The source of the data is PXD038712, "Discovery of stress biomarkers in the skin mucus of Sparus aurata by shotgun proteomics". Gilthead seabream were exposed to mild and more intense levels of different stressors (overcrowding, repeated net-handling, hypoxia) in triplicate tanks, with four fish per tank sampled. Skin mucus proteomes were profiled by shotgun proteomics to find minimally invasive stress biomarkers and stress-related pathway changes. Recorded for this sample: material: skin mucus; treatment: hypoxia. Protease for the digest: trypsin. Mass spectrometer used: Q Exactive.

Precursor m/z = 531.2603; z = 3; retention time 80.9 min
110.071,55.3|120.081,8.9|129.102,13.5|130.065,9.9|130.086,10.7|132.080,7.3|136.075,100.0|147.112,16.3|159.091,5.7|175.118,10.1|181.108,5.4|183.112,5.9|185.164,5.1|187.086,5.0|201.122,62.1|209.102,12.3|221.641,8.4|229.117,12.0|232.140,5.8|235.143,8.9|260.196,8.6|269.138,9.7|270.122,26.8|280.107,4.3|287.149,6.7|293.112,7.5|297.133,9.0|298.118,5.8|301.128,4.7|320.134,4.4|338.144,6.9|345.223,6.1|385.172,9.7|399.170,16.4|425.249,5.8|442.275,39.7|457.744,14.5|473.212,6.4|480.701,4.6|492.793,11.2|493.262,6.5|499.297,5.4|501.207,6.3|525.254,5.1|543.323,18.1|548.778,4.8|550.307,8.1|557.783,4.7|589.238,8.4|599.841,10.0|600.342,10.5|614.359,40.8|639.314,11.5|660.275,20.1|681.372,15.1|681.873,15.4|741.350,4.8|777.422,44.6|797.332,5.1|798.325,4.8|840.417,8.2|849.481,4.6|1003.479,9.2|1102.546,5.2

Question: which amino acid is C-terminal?
Arginine, symbol R.

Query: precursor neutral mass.
1590.759 Da, obtained as 3 × (m/z − 1.00728).

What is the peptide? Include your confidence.
* QWYEAHYATPLGR	99%

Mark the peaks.
immonium H at 110.071, immonium Y at 136.075, immonium W at 159.091, y1 at 175.118, int AH-28 at 181.108, int AH at 209.102, y4^2 at 221.641, y2 at 232.140, a2 at 287.149, int YE at 293.112, b2-18 at 297.133, b2-17 at 298.118, int HY at 301.128, int EAH-18 at 320.134, int EAH at 338.144, y3 at 345.223, b6-18^2 at 399.170, y4-17 at 425.249, y4 at 442.275, y8^2 at 457.744, int HYAT at 473.212, b7-18^2 at 480.701, y9^2 at 493.262, int YEAH at 501.207, precursor-18^3 at 525.254, y5 at 543.323, y10-18^2 at 548.778, y10^2 at 557.783, b4-18 at 589.238, y6 at 614.359, y11^2 at 639.314, b5-18 at 660.275, y7 at 777.422, b6-18 at 797.332

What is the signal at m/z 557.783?
The peak at m/z 557.783 is assigned to y10^2, which represents the last 10 residues (EAHYATPLGR), charge 2+.

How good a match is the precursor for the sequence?
The calculated m/z is 531.2599, so the error is +0.7 ppm.

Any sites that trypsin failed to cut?
No missed sites.

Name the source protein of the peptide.
40S ribosomal protein S8 (RPS8, A0A671WHK1), residues 141 to 153.